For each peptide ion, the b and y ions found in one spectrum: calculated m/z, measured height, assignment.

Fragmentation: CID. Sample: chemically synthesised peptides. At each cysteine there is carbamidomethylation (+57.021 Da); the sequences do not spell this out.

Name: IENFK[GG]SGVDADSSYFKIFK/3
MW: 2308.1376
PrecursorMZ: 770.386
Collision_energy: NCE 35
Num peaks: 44
243.134 7 b2
294.181 5 y2
357.177 9 b3
373.695 2 b5^2+
407.265 7 y3
417.211 1 b6^2+
423.250 4 y6^2+
466.766 5 y7^2+
504.245 18 b4
510.282 26 y8^2+
535.360 8 y4
567.795 9 y9^2+
588.288 3 b10^2+
603.314 22 y10^2+
645.802 4 b11^2+
660.827 23 y11^2+
682.429 19 y5
710.361 11 y12^2+
732.834 100 b13^2+
738.872 30 y13^2+
746.383 23 b5
782.388 42 y14^2+
814.365 2 b14^2+
833.415 8 b6
845.492 16 y6
887.900 5 b15^2+
890.437 4 b7
903.457 49 y15^2+
932.524 10 y7
951.947 6 b16^2+
976.991 64 y16^2+
989.505 8 b8
1008.489 8 b17^2+
1019.556 23 y8
1034.013 83 y17^2+
1082.023 12 b18^2+
1098.534 14 y18^2+
1104.532 14 b9
1134.583 10 y9
1175.569 2 b10
1205.620 8 y10
1290.596 5 b11
1320.647 5 y11
1563.769 2 y14

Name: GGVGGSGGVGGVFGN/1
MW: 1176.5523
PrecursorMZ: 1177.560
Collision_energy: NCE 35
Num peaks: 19
415.194 5 b6
436.219 5 y4
472.215 5 b7
493.241 9 y5
529.237 7 b8
550.262 16 y6
628.305 32 b9
649.330 27 y7
685.326 9 b10
706.352 32 y8
742.348 14 b11
763.373 48 y9
841.416 82 b12
850.405 23 y10
907.427 25 y11
964.448 95 y12
988.485 100 b13
1045.506 77 b14
1063.517 30 y13

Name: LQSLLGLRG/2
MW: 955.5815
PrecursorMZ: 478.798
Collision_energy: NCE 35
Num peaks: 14
232.140 7 y2
242.150 45 b2
329.182 9 b3
345.224 5 y3
402.246 40 y4
422.256 4 y8^2+
441.282 19 b8^2+
442.266 15 b4
515.330 24 y5
555.350 12 b5
612.372 2 b6
628.414 11 y6
715.446 100 y7
725.456 5 b7